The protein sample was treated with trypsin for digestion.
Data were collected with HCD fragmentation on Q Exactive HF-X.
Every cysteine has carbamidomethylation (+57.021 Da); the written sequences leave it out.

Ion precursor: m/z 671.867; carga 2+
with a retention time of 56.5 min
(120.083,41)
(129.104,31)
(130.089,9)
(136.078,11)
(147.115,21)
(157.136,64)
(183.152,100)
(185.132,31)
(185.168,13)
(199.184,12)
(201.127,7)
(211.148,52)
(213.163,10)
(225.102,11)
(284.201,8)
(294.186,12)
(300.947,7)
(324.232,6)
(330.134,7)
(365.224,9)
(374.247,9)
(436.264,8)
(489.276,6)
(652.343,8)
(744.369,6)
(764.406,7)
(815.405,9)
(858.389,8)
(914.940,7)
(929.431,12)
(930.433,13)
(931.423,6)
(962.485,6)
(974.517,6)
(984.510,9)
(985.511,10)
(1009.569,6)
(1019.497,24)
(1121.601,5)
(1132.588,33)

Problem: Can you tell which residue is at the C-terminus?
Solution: Lysine [K].

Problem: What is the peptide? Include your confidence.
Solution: PILGFYYDNLK - 99%

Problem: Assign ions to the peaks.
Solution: {"120.083": "Imm-F", "129.104": "y1-H2O", "130.089": "y1-NH3", "136.078": "Imm-Y", "147.115": "y1", "183.152": "a2", "211.148": "b2", "284.201": "internal ILG", "324.232": "b3", "374.247": "y3", "489.276": "y4", "652.343": "y5", "815.405": "y6", "962.485": "y7", "1019.497": "y8", "1132.588": "y9"}

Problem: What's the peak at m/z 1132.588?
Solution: m/z 1132.588 is y9: the last 9 residues (LGFYYDNLK), charge 1+.

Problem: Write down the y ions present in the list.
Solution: y1, y3, y4, y5, y6, y7, y8 and y9.

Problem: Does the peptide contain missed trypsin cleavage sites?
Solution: None were missed.